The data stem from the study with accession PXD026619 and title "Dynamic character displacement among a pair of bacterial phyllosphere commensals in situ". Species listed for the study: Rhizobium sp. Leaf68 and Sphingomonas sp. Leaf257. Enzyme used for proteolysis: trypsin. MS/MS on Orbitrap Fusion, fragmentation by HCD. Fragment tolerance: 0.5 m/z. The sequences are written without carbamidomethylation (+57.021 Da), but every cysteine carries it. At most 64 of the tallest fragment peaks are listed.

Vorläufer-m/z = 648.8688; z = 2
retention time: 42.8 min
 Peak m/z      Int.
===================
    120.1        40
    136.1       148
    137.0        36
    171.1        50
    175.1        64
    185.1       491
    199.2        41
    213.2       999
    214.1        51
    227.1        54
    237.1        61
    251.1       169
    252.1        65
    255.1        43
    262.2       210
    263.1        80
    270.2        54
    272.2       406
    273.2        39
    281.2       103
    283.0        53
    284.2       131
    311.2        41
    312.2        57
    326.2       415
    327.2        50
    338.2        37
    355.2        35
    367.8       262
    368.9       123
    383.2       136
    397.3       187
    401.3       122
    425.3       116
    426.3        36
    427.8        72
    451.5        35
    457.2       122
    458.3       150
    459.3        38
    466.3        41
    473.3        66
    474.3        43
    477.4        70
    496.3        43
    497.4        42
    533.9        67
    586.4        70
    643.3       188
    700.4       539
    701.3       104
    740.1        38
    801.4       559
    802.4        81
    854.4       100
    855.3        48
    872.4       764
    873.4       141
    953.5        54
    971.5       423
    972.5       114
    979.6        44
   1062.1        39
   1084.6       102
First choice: VLIVATGGQGEPR - confident
PTMs: none; Formula: C56H97N17O18; Error: +2.5 ppm; Intensity explained: 70%; Backbone bonds with an ion: 11 of 12; Order not fixed by the main ion series: V1-L2
Peak annotations:
y_1: 175.1
a_2: 185.1
b_2: 213.2
y_2-NH3: 255.1
y_2: 272.2
b_3: 326.2
y_3-H2O: 383.2
a_4: 397.3
y_3: 401.3
b_4: 425.3
b_4+i: 426.3
y_4: 458.3
y_4+i: 459.3
b_5: 496.3
y_5: 586.4
y_6: 643.3
y_7: 700.4
y_7+i: 701.3
y_8: 801.4
y_8+i: 802.4
y_9-H2O: 854.4
y_9: 872.4
y_9+i: 873.4
y_10-H2O: 953.5
y_10: 971.5
y_10+i: 972.5
y_11: 1084.6